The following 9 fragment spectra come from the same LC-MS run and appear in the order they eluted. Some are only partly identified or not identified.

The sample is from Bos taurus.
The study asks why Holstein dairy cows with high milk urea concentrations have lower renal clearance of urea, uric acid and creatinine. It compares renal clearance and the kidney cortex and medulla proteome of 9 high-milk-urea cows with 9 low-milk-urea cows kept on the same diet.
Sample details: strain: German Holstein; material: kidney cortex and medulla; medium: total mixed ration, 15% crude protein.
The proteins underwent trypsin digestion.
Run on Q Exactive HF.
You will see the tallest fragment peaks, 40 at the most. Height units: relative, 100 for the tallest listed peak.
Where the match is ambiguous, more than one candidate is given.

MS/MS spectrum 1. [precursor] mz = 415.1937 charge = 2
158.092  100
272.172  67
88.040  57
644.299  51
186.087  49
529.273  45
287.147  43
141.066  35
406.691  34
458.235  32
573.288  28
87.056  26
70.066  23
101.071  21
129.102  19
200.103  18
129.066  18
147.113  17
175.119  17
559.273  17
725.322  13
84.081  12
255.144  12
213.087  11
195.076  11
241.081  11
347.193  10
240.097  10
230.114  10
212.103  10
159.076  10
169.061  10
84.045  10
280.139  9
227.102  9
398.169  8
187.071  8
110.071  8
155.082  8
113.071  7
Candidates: {"NAN[Deamidated]AGEPR": "99%"}
Chemical formula: C32H52N12O14
Mass error: +0.3 ppm
Fragment annotation: 70.07 [imm(P)] | 84.05 [imm(E-H2O)] | 87.06 [a1] | 101.07 [int. AG-CO] | 129.07 [int. AG] | 158.09 [a2] | 159.08 [int. AN[Deamidated]-CO] | 169.06 [b2-NH3] | 175.12 [y1] | 186.09 [b2] | 187.07 [int. AN[Deamidated]] | 227.10 [int. EP] | 255.14 [y2-NH3] | 272.17 [y2] | 458.24 [y4] | 529.27 [y5] | 644.30 [y6]

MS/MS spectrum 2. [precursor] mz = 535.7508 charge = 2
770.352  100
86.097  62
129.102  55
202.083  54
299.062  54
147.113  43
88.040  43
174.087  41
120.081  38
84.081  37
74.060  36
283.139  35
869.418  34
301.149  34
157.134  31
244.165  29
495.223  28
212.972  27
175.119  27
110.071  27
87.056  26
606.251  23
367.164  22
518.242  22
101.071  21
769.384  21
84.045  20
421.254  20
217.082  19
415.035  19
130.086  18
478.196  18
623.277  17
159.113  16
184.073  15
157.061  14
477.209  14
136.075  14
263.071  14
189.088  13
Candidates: {"NSVFQQGM[Dioxidation]K": "90%"}
Chemical formula: C44H71N13O16S
Mass error: +0.7 ppm
Fragment annotation: 84.05 [imm(Q-NH3)] | 84.08 [imm(K-NH3)] | 87.06 [a1] | 101.07 [imm(Q)] | 120.08 [imm(F)] | 129.10 [y1-H2O] | 130.09 [y1-NH3] | 147.11 [y1] | 174.09 [a2] | 184.07 [b2-H2O] | 202.08 [b2] | 283.14 [b3-H2O] | 301.15 [b3] | 367.16 [y3] | 477.21 [y4-H2O] | 478.20 [y4-NH3] | 495.22 [y4] | 606.25 [y5-NH3] | 623.28 [y5] | 770.35 [y6] | 869.42 [y7]

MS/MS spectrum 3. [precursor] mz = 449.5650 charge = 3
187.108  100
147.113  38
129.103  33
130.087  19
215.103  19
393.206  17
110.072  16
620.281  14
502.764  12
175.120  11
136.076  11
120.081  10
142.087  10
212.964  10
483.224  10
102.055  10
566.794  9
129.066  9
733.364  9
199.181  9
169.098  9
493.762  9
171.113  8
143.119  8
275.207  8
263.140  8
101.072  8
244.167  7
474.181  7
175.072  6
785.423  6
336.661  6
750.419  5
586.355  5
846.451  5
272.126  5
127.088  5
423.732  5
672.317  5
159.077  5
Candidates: {"DVGAGTLLHGC[Trioxidation]KK": "85%", "another sequence or form": "15%"}
Chemical formula: C55H95N17O20S
Mass error: +5.3 ppm
Fragment annotation: 101.07 [int. GA-CO] | 110.07 [imm(H)] | 129.07 [int. GA] | 129.10 [y1-H2O] | 130.09 [y1-NH3] | 147.11 [y1] | 159.08 [int. GT] | 187.11 [a2] | 215.10 [b2] | 272.13 [b3] | 275.21 [y2] | 423.73 [y7^2+] | 474.18 [int. HGC[Trioxidation]K] | 483.22 [y4] | 493.76 [y9-H2O^2+] | 502.76 [y9^2+] | 566.79 [y11^2+] | 620.28 [y5] | 733.36 [y6] | 846.45 [y7]

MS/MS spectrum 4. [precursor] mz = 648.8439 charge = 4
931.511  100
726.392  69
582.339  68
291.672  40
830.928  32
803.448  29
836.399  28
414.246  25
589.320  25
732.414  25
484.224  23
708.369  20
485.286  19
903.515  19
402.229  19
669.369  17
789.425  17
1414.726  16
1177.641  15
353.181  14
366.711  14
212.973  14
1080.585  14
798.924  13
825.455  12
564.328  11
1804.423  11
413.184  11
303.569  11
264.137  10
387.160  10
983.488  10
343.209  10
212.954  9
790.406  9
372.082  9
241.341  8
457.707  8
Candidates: {"AAPRPAPAAQPPAM[Oxidation]APPSAVGSPAAAPR via the M+1 peak": "85%", "another sequence or form": "15%"}
Chemical formula: C113H183N35O33S
Fragment annotation: 291.67 [y6^2+] | 343.21 [y3] | 353.18 [int. APPS] | 366.71 [b8^2+] | 402.23 [b9^2+] | 413.18 [int. PPAM[Oxidation]] | 414.25 [y4] | 484.22 [int. PPAM[Oxidation]A] | 485.29 [y5] | 564.33 [b6] | 582.34 [y6] | 589.32 [y13^2+] | 669.37 [y7] | 708.37 [y8-H2O] | 726.39 [y8] | 732.41 [b8] | 798.92 [y18-CH4SO^2+] | 803.45 [b9] | 825.46 [y9] | 830.93 [y18^2+] | 903.52 [a10] | 931.51 [b10] | 1080.59 [y12] | 1177.64 [y13] | 1414.73 [b15]

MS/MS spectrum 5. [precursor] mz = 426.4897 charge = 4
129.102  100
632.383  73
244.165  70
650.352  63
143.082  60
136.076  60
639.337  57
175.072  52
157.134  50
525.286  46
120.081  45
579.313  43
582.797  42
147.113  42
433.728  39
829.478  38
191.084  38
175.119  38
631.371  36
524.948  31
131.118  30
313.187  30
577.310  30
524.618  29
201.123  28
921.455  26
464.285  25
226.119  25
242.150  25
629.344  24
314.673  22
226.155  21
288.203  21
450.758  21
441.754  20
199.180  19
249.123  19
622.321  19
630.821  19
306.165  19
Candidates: {"IQALLDKYNE[Methyl]EKPK": "45%", "IQALLDKYNEE[Methyl]KPK": "45%", "another sequence or form": "10%"}
Localization is not certain.
Fragment annotation for the leading candidate: 129.10 [y1-H2O] | 136.08 [imm(Y)] | 147.11 [y1] | 226.16 [y2-H2O] | 242.15 [b2] | 244.17 [y2] | 313.19 [b3] | 525.29 [y8^2+] | 582.80 [y9^2+] | 630.82 [y10-NH3^2+] | 639.34 [y10^2+]

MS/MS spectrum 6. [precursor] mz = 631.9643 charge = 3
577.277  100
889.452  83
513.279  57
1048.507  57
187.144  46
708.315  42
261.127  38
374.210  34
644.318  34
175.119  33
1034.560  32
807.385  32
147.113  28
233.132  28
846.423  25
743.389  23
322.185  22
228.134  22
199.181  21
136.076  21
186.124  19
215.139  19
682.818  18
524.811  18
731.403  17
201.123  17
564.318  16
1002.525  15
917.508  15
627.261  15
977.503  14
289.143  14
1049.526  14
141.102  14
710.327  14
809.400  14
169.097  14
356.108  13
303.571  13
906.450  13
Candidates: {"EEDASLSSPAVVMPTM[Oxidation]GR via the M+1 peak": "85%", "another sequence or form": "15%"}
Chemical formula: C77H129N21O30S2
Fragment annotation: 175.12 [y1] | 289.14 [y5^2+] | 356.11 [b3-H2O] | 513.28 [y5-CH4SO] | 577.28 [y5] | 627.26 [b6-H2O] | 644.32 [y6-CH4SO] | 708.32 [y6] | 743.39 [y7-CH4SO] | 807.39 [y7] | 906.45 [y8] | 977.50 [y9]

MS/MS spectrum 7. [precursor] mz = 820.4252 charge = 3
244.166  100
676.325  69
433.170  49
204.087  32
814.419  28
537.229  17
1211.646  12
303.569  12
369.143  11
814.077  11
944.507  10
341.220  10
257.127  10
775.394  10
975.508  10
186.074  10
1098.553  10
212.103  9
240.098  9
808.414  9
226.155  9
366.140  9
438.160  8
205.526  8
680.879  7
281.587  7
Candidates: {"QGAESVLQNGLKQESLVPGYDPK via the M+2 peak": "35%", "QGAESVLQN[Deamidated]GLKQESLVPGYDPK via the M+1 peak": "20%", "another sequence or form": "45%"}
The extra dalton could be deamidation or an isotope peak.
Fragment annotation for the leading candidate: 226.16 [y2-H2O] | 240.10 [b3-NH3] | 244.17 [y2] | 433.17 [int. PGYD] | 676.33 [y6] | 775.39 [y7] | 814.08 [precursor-NH3^3+] | 814.42 [y15-NH3^2+] | 975.51 [y9] | 1098.55 [b21-H2O^2+]

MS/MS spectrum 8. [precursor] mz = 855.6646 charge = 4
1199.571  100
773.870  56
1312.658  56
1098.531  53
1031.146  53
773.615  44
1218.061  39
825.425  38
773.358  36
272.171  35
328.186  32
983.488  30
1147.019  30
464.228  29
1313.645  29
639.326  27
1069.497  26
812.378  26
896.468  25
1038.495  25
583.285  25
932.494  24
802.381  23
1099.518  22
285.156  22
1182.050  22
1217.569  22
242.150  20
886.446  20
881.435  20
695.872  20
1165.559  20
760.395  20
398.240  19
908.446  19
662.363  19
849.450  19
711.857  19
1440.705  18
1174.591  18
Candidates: {"LVDPLGEM[Oxidation]LAASWEEHATC[Propionamide]LAN[Deamidated]AEEQHLPR via the M+1 peak": "50%", "LVDPLGEM[Oxidation]LAASWEEHATC[Propionamide]LANAEEQHLPR via the M+2 peak": "25%", "another sequence or form": "25%"}
The extra dalton could be deamidation or an isotope peak.
Fragment annotation for the leading candidate: 272.17 [y2] | 328.19 [b3] | 583.29 [y10^2+] | 773.62 [y27^4+] | 773.87 [y27^4+ isotope] | 812.38 [y21^3+] | 881.44 [y15^2+] | 908.45 [y7] | 1031.15 [y27^3+] | 1069.50 [y28^3+] | 1147.02 [y19^2+] | 1165.56 [y10] | 1218.06 [y21^2+]

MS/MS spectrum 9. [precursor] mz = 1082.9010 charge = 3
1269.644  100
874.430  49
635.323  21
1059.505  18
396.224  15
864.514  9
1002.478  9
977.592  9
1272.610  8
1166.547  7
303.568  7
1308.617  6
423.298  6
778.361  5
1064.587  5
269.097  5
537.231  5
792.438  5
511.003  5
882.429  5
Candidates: {"VLPLLQEALSAYFDSTNIPLGQPETEGVSR via the M+2 peak": "60%", "another sequence or form": "40%"}
Fragment annotation: 396.22 [int. PLGQ] | 423.30 [b4] | 635.32 [y12^2+] | 864.51 [b8] | 874.43 [y8] | 977.59 [b9] | 1002.48 [y9] | 1059.51 [y10] | 1269.64 [y12]